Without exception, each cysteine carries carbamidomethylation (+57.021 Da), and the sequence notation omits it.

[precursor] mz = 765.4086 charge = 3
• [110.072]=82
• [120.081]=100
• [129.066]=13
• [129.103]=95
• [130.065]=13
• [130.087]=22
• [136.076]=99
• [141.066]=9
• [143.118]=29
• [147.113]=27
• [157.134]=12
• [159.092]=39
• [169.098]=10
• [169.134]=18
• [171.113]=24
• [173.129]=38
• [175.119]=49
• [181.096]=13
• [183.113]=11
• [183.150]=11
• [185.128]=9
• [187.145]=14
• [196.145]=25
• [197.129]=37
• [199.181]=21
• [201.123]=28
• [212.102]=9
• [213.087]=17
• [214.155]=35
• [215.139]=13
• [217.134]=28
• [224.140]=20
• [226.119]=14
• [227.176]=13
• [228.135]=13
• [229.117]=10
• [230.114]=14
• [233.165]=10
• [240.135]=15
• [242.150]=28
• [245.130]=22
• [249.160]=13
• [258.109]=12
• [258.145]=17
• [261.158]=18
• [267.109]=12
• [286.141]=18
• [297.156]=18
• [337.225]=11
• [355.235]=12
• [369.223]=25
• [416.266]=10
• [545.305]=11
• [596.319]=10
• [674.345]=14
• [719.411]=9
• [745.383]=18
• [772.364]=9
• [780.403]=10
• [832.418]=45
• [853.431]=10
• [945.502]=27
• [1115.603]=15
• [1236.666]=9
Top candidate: KVPAQWLQEVGILSAEELQR (prob. 90%)
Modified residues: none
Calculated monoisotopic mass: 2293.2430 Da
Backbone bonds with an ion: 9 of 19
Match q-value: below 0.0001
Source protein: Plectin (PYGM, A0ABI7VTX6)
Fragment assignments: 175.119 = y1; 832.418 = y7; 159.092 = W immonium; 945.502 = y8; 745.383 = y6; 1115.603 = y10; 674.345 = y5; 545.305 = y4; 416.266 = y3; 1236.666 = b11

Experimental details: This one is from Felis catus. Experimental condition: material: brain tissue; health: healthy. Cleaved with trypsin. The mass spectrometer used was Q Exactive HF, with HCD as the fragmentation method.